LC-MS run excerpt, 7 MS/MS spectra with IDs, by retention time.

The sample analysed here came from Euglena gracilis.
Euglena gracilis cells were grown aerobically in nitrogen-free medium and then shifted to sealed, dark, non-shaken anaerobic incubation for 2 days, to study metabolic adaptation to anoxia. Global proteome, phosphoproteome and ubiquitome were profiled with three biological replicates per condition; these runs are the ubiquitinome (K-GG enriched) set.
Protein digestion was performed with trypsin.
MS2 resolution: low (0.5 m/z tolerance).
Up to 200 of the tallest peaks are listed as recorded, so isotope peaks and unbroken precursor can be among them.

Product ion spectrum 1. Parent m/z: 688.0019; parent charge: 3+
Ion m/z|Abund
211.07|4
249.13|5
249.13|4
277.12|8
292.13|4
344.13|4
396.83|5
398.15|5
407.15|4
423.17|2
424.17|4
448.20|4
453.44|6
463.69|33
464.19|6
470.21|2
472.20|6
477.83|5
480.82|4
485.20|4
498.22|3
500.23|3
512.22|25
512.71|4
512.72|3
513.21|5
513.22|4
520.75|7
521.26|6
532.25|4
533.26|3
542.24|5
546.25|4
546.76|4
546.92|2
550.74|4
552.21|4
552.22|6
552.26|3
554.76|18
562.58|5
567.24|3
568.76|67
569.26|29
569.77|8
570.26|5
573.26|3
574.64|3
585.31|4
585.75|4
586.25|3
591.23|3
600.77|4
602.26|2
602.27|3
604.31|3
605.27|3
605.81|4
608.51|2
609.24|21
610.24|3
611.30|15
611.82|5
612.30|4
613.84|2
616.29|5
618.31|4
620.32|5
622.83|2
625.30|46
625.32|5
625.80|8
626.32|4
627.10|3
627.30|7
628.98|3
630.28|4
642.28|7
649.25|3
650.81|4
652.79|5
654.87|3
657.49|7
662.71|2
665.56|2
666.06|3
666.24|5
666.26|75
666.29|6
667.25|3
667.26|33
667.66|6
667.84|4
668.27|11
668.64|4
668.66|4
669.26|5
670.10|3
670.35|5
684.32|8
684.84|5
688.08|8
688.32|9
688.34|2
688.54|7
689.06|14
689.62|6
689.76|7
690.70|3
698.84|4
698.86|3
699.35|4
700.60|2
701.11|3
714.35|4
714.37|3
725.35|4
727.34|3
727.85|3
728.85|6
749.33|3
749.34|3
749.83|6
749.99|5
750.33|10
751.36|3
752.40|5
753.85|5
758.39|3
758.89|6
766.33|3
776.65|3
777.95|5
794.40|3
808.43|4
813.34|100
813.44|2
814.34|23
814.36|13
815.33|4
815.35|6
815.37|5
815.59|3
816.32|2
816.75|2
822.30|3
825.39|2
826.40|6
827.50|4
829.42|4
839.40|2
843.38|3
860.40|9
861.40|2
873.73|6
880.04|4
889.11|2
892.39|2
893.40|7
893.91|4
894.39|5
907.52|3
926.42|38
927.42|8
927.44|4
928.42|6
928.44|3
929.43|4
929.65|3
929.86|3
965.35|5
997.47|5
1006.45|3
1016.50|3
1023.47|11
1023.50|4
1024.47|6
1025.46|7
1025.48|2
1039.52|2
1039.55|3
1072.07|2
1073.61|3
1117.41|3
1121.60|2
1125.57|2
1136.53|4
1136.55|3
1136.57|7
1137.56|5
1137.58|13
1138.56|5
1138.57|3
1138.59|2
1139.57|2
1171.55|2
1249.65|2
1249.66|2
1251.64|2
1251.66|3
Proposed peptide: YLM[Oxidation]KSPTGEIIFGGETM[Oxidation]R (confidence 90%)
Calculated monoisotopic mass: 2060.9911 Da; Bond coverage: 7 of 17; Protein match: Photosystem II CP43 reaction center protein (psbC, P05700); Neutral mass: 2060.984 Da; Residues the ladder does not order: Y1-M3, K4-E9, G14-E15, T16-R18
Fragment annotation:
423.17  y3+
424.17  b3+
463.69  y8++
512.22  b9++
568.76  b10++
609.24  y5+
610.24  y5+ iso1
611.30  a5+
625.30  b11++
666.26  y6+
813.34  y7+
926.42  y8+
927.42  y8+ iso1
1023.47  b9+
1039.55  y9+
1136.57  b10+
1137.56  b10+ iso1
1249.65  b11+

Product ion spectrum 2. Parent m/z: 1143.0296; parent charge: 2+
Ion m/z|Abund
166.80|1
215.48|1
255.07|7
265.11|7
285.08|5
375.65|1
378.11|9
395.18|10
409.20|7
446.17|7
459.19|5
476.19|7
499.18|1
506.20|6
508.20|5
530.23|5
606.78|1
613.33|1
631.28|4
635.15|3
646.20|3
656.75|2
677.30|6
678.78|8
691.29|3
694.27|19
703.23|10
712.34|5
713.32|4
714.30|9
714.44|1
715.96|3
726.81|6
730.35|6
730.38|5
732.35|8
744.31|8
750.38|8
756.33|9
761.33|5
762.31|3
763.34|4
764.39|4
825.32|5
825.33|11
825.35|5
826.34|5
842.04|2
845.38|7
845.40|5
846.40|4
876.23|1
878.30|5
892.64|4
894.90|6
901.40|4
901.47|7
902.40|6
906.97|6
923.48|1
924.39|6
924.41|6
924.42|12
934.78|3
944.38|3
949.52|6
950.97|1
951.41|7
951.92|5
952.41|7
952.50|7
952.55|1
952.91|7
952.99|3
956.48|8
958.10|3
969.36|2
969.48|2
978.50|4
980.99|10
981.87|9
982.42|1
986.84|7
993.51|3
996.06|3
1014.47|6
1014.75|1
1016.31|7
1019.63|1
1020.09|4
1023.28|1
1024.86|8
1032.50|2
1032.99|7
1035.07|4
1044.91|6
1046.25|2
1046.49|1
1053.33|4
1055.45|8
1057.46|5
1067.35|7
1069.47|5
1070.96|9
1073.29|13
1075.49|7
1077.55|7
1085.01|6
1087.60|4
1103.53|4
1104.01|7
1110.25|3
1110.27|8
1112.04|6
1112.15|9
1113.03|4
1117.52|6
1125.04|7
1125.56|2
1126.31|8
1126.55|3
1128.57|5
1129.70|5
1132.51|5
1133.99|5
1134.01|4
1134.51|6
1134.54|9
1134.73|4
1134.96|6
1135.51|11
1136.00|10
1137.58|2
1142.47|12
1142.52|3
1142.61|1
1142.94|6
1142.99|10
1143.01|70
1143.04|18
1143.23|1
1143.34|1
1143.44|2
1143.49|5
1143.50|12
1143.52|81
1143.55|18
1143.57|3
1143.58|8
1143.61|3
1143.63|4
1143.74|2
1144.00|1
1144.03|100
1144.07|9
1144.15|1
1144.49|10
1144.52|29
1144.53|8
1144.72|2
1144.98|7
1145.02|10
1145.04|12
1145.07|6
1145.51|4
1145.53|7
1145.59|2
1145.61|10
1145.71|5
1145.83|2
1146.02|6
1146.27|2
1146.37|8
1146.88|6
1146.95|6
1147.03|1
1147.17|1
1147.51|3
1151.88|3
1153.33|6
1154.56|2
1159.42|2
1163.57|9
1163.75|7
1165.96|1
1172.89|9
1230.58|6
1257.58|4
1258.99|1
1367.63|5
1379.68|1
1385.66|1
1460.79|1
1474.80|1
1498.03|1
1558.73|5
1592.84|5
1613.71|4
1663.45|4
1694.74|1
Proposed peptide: GTNVSATVDGQLSMVMGEDM[Oxidation]VK (confidence 85%)
Calculated monoisotopic mass: 2284.0385 Da; Bond coverage: 11 of 21; Neutral mass: 2284.045 Da; Residues the ladder does not order: G1-S5, Q11-S13, G17-E18, D19-K22
Fragment annotation:
255.07  b3-H2O+
459.19  b5+
508.20  y4+
530.23  b6+
613.33  b7-H2O+
631.28  b7+
694.27  y6+
712.34  b8-H2O+
730.35  b8+
825.33  y7+
845.38  b9+
902.40  b10+
924.42  y8+
1055.45  y9+
1125.56  b12-H2O+
1126.55  b12-NH3+
1133.99  p-H2O++
1230.58  b13+
1460.79  b15+

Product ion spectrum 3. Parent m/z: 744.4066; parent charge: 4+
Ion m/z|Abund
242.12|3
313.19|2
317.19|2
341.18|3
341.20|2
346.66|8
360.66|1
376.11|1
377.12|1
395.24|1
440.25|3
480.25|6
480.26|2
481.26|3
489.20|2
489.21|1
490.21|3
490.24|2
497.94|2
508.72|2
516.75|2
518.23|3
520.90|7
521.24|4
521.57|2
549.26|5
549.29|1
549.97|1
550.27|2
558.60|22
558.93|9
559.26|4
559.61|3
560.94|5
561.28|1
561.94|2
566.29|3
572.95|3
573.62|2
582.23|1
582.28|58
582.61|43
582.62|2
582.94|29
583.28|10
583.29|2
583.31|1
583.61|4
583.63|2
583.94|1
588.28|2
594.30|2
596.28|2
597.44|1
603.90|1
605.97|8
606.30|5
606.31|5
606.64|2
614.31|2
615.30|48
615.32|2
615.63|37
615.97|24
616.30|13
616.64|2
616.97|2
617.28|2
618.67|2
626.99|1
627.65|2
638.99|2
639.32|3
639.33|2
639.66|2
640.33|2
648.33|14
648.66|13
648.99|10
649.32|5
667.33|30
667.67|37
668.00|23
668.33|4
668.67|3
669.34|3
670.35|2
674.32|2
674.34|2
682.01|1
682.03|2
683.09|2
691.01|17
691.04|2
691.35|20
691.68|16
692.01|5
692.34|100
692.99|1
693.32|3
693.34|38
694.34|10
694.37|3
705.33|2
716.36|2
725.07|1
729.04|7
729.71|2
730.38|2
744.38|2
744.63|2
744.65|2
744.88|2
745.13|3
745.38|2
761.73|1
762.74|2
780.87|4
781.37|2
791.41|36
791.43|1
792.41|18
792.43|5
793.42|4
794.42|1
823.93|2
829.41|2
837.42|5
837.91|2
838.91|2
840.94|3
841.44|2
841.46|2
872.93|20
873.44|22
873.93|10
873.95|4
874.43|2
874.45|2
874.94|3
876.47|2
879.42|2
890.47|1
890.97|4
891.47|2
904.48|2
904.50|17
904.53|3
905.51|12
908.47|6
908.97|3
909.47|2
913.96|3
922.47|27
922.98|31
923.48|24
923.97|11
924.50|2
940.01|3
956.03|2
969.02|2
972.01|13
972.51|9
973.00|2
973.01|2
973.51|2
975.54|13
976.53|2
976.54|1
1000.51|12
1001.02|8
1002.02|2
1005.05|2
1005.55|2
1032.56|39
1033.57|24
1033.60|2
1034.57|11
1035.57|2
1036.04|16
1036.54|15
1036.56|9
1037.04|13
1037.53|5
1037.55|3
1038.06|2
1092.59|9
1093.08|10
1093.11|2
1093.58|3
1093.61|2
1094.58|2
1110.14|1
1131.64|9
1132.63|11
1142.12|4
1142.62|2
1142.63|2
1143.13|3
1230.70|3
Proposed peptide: M[Oxidation]RIAEVYHGRLAM[Oxidation]LAVVGALVPDYLGK (confidence 99%)
Calculated monoisotopic mass: 2973.5932 Da; Bond coverage: 10 of 26; Neutral mass: 2973.597 Da; Residues the ladder does not order: M1-Y7, H8-L14, P22-D23, Y24-K27
Fragment annotation:
480.25  y4+
558.93  b14+++
582.28  b15+++
615.30  b10++ or b16+++
648.66  b17+++
667.67  b18+++
691.35  b19+++
692.34  y6+
791.41  y7+
872.93  b15++
879.42  b7+
904.50  y8+
922.98  b16++
972.01  b17++
975.54  y9+
976.53  y9+ iso1
1000.51  b18++
1032.56  y10+
1033.57  y10+ iso1
1036.04  b19++
1093.08  b20++
1131.64  y11+
1230.70  y12+

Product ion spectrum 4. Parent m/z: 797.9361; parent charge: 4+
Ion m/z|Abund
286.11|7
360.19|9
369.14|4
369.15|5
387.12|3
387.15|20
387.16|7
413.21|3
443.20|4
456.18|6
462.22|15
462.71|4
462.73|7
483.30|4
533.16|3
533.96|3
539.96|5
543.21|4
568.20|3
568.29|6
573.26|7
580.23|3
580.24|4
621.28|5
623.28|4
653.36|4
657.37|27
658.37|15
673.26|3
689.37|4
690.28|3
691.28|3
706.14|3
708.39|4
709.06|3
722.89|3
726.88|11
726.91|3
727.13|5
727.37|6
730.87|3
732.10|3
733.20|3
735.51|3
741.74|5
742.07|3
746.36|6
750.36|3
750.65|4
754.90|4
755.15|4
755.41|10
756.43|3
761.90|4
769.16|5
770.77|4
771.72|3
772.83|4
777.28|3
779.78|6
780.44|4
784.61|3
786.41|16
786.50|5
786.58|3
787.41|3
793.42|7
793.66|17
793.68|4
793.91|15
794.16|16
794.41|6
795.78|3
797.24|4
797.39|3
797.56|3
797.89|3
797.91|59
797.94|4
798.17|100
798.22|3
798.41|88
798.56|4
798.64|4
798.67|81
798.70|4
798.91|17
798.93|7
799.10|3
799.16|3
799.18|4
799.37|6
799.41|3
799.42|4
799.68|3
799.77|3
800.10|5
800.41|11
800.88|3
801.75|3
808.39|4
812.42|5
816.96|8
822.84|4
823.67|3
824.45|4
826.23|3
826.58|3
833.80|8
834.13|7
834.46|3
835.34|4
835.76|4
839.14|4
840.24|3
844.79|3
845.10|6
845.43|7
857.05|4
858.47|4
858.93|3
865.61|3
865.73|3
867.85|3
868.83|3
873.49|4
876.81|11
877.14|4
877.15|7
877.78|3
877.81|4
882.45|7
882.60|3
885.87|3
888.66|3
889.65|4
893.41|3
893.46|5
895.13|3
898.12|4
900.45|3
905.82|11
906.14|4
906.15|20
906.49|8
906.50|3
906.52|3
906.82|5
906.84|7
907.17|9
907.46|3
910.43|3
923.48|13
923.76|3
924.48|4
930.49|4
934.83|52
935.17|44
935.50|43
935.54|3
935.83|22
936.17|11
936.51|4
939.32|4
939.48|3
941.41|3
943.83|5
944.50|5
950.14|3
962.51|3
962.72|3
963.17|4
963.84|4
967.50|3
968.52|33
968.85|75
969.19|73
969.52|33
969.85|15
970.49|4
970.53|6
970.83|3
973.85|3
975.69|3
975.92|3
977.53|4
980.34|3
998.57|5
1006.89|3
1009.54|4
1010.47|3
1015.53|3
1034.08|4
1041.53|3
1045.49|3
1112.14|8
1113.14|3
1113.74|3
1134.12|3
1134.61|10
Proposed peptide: DGLTSSEYITKTFLQKAGIIVHEPTVVNK (confidence 99%)
Calculated monoisotopic mass: 3187.7129 Da; Bond coverage: 9 of 28; Protein match: Ubiquinol-cytochrome-c reductase complex core protein 2, mitochondrial (P43265); Neutral mass: 3187.715 Da; Residues the ladder does not order: D1-L3, S5-I9, T10-L14, Q15-K16, A17-V21, P24-V26, V27-K29
Fragment annotation:
286.11  b3+
360.19  y3+
387.15  b4+
462.22  y8++
657.37  y6+
658.37  y6+ iso1
786.41  y7+
793.66  p-H2O++++
816.96  y15++
833.80  y22+++ or b15-H2O++
845.10  b23+++
907.17  b16++
923.48  y8+
934.83  y25+++
968.85  y26+++
1112.14  y20++

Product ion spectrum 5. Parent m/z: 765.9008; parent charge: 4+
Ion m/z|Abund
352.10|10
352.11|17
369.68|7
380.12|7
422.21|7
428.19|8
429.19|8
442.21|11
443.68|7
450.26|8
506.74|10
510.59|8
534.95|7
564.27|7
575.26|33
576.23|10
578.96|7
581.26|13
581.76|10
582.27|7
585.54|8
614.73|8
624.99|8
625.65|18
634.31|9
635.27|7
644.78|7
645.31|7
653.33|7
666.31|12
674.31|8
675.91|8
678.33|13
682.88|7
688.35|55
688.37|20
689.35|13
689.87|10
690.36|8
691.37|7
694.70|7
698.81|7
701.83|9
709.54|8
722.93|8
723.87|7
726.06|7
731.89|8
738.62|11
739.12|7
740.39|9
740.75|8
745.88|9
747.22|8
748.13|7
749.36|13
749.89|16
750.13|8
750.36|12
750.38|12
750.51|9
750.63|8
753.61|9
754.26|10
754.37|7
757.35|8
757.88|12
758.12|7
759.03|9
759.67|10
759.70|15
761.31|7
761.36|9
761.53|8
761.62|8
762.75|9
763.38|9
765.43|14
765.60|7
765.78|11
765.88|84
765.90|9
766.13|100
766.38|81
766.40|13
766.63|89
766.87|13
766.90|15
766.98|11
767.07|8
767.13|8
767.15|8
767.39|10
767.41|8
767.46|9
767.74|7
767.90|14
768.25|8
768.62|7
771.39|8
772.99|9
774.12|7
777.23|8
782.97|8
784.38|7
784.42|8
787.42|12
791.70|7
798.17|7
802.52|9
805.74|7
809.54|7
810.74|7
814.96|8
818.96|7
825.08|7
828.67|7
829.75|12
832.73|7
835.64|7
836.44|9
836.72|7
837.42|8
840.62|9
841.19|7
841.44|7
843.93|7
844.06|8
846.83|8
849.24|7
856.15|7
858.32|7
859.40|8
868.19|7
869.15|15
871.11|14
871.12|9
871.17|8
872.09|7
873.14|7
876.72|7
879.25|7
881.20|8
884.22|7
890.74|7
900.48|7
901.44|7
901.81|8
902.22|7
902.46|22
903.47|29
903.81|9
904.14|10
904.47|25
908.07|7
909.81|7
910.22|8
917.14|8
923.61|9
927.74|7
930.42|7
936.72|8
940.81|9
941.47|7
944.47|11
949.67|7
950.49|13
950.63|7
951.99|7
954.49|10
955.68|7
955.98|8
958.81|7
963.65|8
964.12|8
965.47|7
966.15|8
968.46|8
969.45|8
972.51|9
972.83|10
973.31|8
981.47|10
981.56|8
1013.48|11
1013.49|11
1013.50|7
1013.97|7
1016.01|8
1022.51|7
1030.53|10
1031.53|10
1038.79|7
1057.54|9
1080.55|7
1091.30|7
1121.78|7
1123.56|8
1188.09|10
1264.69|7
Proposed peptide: M[Oxidation]GFVYFKKAEEALKAVAMQDVLFSHGK (confidence 98%)
Calculated monoisotopic mass: 3059.5613 Da; Bond coverage: 8 of 26; Protein match: 40S small subunit ribosomal protein Eug1 (A0A7L5NZU5); Neutral mass: 3059.574 Da; Residues the ladder does not order: M1-F3, V4-F6, K7-M18, S24-K27
Fragment annotation:
352.11  b3+
428.19  y4+
575.26  y5+
576.23  y5+ iso1
688.35  y6+
761.31  b6+
787.42  y7+
902.46  y8+
1013.48  y9-NH3+ or y19-H2O++
1030.53  y9+

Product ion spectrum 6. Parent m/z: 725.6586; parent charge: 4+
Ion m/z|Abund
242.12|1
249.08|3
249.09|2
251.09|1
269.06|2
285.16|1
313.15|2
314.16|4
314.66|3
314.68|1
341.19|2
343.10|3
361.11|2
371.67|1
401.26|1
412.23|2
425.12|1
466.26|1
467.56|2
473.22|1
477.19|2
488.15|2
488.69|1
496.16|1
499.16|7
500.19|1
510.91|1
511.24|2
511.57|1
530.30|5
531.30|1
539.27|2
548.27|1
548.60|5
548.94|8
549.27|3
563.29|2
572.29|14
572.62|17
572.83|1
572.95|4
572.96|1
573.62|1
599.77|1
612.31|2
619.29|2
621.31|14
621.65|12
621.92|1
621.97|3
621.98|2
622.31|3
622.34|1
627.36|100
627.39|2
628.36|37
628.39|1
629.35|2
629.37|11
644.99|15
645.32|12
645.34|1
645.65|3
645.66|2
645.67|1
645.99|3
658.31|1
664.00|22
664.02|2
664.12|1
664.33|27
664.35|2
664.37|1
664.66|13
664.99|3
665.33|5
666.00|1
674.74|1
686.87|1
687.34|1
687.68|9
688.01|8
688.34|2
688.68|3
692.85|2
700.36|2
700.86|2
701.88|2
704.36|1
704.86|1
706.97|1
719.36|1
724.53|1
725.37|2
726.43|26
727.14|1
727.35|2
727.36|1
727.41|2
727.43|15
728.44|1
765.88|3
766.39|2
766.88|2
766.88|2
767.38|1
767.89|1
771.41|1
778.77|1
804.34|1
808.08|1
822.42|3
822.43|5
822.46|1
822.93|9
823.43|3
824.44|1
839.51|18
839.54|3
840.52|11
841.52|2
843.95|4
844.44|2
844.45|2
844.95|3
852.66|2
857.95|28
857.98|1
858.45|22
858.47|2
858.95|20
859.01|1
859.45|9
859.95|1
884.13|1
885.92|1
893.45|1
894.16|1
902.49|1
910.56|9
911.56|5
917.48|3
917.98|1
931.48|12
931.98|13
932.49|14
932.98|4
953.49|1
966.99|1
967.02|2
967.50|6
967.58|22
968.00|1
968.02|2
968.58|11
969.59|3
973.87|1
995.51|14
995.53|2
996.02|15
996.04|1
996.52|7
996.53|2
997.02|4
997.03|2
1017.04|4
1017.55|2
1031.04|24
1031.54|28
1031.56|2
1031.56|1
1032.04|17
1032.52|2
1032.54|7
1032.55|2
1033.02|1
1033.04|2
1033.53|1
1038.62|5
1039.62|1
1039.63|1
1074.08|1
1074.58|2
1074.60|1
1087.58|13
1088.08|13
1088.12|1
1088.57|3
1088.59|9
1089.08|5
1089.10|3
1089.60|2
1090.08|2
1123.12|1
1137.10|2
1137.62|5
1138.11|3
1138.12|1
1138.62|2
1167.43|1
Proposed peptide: FRVSEVFHGRLAMLAFAGALVPELLR (confidence 90%)
Calculated monoisotopic mass: 2898.6055 Da; Bond coverage: 8 of 25; Protein match: Chloroplast light-harvesting complex I protein (Lhca9, A8HPE0); Neutral mass: 2898.605 Da; Residues the ladder does not order: F1-L14, P22-R26
Fragment annotation:
572.62  b15+++
621.65  b16+++
627.36  y5+
645.32  b17+++
664.33  b18+++
822.93  b14++
839.51  y7+
857.95  b15++
910.56  y8+
911.56  y8+ iso1
931.98  b16++
967.58  y9+
996.02  b18++
1031.04  b19++
1038.62  y10+
1039.62  y10+ iso1
1087.58  b20++

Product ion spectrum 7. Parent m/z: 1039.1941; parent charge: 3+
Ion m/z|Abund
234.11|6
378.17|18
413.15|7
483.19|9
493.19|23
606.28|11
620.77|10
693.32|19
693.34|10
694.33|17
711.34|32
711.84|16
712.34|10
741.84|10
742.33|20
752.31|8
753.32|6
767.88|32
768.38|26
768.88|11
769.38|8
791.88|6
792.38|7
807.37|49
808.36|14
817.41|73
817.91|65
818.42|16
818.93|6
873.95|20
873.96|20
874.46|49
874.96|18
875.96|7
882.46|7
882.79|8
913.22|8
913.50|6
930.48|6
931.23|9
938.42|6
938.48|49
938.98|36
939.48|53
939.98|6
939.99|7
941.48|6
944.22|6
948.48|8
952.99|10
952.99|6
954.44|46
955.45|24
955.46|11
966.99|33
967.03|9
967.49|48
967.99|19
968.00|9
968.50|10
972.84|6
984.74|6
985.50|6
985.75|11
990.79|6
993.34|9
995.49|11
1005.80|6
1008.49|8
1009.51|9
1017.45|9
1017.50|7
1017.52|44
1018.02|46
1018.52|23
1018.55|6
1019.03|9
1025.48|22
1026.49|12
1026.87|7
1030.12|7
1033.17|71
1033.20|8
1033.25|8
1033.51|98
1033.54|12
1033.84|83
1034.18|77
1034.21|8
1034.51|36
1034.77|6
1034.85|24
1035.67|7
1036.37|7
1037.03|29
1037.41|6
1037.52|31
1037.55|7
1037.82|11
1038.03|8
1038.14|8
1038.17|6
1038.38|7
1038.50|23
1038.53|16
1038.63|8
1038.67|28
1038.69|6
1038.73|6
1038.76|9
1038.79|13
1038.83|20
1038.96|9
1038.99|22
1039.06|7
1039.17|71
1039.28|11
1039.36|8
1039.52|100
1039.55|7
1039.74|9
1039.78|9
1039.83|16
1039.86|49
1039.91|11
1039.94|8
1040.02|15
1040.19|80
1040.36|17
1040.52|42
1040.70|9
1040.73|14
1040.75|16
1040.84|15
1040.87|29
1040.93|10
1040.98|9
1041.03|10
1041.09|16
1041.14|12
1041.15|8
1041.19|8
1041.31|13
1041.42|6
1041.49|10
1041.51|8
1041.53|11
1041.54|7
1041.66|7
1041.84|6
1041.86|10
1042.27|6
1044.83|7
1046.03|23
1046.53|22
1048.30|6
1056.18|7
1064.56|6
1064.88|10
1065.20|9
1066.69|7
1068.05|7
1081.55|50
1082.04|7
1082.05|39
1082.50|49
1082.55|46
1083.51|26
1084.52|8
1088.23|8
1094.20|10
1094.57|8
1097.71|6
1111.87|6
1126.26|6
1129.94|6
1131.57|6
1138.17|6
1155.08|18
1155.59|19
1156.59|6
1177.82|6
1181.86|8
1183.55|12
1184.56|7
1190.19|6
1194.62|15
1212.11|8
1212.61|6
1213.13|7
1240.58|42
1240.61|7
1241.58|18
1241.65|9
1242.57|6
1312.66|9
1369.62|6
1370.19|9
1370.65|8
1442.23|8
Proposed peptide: DPAQAPWKELGVEIVIEGTGAFNSLDGSSK (confidence 99%)
Calculated monoisotopic mass: 3114.5510 Da; Bond coverage: 16 of 29; Neutral mass: 3114.560 Da; Residues the ladder does not order: D1-A5, P6-E13, G27-S28, S29-K30
Fragment annotation:
234.11  y2+
378.17  y4+
483.19  b5+
493.19  y5+
606.28  y6+
693.32  y7+
711.34  b13++
741.84  y15++
767.88  b14++
807.37  y8+
808.36  y8+ iso1
817.41  b15++
874.46  b16++
938.48  b17++
954.44  y9+
955.45  y9+ iso1
967.49  b18++
1008.49  y10-NH3+ or b19-H2O++
1018.02  b19++
1025.48  y10+
1026.49  y10+ iso1
1033.51  p-H2O+++
1046.03  b20++
1081.55  b21++
1082.50  y11+
1155.08  b22++
1183.55  y12+
1184.56  y12+ iso1
1212.11  b23++
1240.58  y13+
1369.62  y14+